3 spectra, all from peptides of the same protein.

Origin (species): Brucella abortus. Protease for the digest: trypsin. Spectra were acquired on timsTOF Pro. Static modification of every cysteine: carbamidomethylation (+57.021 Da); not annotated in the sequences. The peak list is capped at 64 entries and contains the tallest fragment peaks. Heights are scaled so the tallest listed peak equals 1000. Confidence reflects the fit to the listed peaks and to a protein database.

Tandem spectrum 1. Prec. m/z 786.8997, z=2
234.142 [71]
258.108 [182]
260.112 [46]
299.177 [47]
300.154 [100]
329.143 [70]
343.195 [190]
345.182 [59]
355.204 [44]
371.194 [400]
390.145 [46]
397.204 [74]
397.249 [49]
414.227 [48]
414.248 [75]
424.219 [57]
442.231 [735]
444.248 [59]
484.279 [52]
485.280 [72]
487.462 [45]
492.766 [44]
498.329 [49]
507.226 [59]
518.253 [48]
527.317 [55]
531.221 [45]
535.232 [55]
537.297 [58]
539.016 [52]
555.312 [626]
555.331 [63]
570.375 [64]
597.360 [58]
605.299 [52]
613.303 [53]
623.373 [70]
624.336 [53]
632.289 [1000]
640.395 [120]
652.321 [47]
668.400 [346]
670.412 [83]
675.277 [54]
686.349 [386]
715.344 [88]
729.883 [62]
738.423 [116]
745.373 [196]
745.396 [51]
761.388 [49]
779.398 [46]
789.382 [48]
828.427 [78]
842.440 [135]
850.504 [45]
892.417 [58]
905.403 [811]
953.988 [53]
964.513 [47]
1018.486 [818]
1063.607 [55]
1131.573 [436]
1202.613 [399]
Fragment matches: 234.142 y2; 535.232 y5; 632.289 y6; 745.373 y7; 905.403 y8; 1018.486 y9; 1131.573 y10; 1202.613 y11; 258.108 b3; 371.194 b4; 442.231 b5; 555.312 b6; 668.400 b7; 828.427 b8; 424.219 b5-H2O; 537.297 b6-H2O; 527.317 a6; 300.154 int ADI
Candidate: AADIAILCLPDDASK, probability 0.99

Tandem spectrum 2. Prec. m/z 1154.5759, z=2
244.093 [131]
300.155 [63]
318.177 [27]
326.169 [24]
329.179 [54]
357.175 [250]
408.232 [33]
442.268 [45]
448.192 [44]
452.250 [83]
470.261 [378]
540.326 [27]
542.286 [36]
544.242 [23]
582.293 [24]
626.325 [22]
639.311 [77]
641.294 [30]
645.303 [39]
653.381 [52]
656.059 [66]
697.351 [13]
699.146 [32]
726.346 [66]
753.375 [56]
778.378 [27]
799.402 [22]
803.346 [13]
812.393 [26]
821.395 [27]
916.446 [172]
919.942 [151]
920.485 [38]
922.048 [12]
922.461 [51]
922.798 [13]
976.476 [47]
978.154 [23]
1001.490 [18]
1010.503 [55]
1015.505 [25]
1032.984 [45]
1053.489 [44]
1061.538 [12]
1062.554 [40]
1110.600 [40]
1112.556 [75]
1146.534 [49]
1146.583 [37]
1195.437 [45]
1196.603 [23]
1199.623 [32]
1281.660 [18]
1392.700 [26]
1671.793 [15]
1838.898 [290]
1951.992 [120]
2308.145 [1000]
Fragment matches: 318.177 y4; 582.293 y6; 639.311 y7; 726.346 y8; 1010.503 y11; 1196.603 y13; 1392.700 y15; 778.378 y16++; 1838.898 y19; 919.942 y19++; 1951.992 y20; 976.476 y20++; 1061.538 y22++; 244.093 b3; 357.175 b4; 470.261 b5; 753.375 b8; 916.446 b9; 1112.556 b11; 452.250 b5-H2O; 442.268 a5; 2308.145 prec; 544.242 int PADYP
Candidate: DAGLLPADYPVSVNAVSGYTGGGK, probability 0.99

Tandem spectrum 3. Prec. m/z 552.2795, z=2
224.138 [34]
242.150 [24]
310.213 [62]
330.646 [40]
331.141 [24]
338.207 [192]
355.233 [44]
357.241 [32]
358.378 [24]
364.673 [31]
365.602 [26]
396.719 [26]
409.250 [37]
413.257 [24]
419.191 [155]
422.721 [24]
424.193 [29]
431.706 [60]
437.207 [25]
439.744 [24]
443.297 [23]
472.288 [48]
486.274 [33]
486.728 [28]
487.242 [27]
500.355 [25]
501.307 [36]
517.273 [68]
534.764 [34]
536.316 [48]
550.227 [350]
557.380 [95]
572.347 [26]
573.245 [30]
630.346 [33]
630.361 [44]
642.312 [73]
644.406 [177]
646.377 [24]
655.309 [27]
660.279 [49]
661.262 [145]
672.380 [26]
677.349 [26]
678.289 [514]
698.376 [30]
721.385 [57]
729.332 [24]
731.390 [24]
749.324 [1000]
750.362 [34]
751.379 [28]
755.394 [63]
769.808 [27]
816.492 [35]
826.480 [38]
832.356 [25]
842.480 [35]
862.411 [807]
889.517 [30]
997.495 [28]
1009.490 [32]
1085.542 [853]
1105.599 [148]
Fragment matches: 419.191 y3; 550.227 y4; 678.289 y5; 749.324 y6; 862.411 y7; 431.706 y7++; 242.150 b2; 355.233 b3; 660.279 y5-H2O; 661.262 y5-NH3; 330.646 y5-H2O++; 224.138 b2-H2O; 338.207 b3-NH3; 409.250 b4-NH3; 536.316 b5-H2O; 331.141 int AQM
Candidate: QLIAQMEDR, probability 0.99

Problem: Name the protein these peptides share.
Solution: N-acetyl-gamma-glutamyl-phosphate reductase (argC, Q57DW4).

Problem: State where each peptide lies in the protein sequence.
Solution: AADIAILCLPDDASK (50-64), DAGLLPADYPVSVNAVSGYTGGGK (131-154), QLIAQMEDR (155-163).

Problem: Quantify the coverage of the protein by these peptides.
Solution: 48/310 residues (15%).